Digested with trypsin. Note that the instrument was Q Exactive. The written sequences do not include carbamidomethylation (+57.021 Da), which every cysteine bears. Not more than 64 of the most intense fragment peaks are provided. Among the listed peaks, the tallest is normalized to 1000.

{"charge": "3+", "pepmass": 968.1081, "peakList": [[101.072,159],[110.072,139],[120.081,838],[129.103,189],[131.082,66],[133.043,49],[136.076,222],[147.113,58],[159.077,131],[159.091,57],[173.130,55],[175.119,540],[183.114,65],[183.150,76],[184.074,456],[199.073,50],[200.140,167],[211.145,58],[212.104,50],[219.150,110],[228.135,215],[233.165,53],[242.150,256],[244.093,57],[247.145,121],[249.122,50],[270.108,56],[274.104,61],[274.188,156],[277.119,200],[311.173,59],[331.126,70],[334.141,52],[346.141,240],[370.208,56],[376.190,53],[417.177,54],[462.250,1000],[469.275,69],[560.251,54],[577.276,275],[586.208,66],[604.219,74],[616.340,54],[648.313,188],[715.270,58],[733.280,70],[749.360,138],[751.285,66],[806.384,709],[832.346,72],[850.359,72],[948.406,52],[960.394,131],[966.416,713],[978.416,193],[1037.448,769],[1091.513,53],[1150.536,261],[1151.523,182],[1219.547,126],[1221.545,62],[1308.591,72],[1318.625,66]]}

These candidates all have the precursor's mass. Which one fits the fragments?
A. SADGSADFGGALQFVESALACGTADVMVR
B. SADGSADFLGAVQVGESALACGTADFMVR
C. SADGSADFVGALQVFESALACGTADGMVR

Candidate C: SADGSADFVGALQVFESALACGTADGMVR.

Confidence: fairly high, 90%
Interpreted peaks: 175.119 -> y1, 274.188 -> y2, 462.250 -> y4, 577.276 -> y5, 648.313 -> y6, 749.360 -> y7, 806.384 -> y8, 966.416 -> y9, 1037.448 -> y10, 1150.536 -> y11, 1308.591 -> y13, 159.077 -> b2, 274.104 -> b3, 331.126 -> b4, 604.219 -> b7, 751.285 -> b8, 850.359 -> b9, 978.416 -> b11, 1091.513 -> b12, 1219.547 -> b13, 1318.625 -> b14, 560.251 -> y5-NH3, 948.406 -> y9-H2O, 586.208 -> b7-H2O, 733.280 -> b8-H2O, 832.346 -> b9-H2O, 960.394 -> b11-H2O, 131.082 -> a2, 200.140 -> QV-CO internal, 219.150 -> FV-CO internal, 228.135 -> QV internal, 242.150 -> LQ internal, 244.093 -> ADG internal, 247.145 -> FV internal, 249.122 -> FE-CO internal, 277.119 -> FE internal, 334.141 -> ADF internal, 370.208 -> GALQ internal, 376.190 -> VFE internal, 101.072 -> imm. Q, 120.081 -> imm. F, 133.043 -> imm. C(cam)